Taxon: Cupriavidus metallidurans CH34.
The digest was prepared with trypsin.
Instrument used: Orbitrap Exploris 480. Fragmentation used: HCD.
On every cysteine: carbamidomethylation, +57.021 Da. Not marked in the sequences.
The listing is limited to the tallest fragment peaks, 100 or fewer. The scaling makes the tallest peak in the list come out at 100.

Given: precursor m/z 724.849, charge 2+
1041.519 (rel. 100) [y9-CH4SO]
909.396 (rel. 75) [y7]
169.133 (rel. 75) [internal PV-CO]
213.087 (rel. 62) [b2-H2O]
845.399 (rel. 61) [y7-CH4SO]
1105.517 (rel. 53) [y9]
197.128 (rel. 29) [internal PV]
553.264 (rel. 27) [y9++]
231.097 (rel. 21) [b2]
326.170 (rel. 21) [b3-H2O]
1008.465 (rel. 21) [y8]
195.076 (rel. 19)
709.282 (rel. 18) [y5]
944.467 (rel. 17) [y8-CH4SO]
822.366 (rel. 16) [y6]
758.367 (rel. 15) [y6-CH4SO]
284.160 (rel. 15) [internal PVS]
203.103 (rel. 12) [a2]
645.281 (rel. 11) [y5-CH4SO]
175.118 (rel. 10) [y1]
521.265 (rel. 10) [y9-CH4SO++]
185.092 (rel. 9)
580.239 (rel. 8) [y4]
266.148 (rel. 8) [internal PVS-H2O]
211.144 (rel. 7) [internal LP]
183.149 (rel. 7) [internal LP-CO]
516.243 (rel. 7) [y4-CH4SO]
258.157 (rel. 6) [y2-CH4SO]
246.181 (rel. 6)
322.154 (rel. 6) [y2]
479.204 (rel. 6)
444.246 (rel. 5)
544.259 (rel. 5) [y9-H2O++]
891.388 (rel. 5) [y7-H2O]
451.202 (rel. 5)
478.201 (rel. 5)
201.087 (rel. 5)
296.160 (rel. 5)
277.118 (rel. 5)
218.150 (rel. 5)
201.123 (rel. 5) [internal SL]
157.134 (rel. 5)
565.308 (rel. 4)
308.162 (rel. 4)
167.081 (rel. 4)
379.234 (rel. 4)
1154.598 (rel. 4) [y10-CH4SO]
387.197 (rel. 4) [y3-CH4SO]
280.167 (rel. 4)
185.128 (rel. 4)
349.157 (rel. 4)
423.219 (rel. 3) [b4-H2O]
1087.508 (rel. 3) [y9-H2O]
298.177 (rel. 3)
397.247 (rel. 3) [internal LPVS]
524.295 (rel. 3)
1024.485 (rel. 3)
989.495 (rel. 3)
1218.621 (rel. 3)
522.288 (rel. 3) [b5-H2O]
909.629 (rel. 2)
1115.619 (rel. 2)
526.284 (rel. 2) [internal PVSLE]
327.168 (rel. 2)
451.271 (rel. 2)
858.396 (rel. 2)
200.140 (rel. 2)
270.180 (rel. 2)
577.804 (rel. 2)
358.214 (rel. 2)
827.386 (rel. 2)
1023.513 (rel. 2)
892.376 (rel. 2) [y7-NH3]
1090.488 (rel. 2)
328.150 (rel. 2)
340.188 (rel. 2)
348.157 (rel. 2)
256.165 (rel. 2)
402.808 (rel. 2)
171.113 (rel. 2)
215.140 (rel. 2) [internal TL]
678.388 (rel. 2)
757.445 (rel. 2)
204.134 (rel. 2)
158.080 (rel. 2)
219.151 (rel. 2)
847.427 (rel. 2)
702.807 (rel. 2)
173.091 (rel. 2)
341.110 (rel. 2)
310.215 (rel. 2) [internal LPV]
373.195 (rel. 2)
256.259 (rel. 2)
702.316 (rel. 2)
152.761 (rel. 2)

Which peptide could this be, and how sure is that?
ETLPVSLEEEM[+15.9949]R [almost certain, 99%]

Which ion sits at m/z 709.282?
Ion y5 is the peak at m/z 709.282: the last 5 residues (EEEMR), charge 1+.

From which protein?
DNA gyrase subunit A (gyrA, Q1LQH7), residues 7 to 18.

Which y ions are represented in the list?
y1, y2, y4, y5, y6, y7, y8 and y9.

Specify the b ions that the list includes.
b2.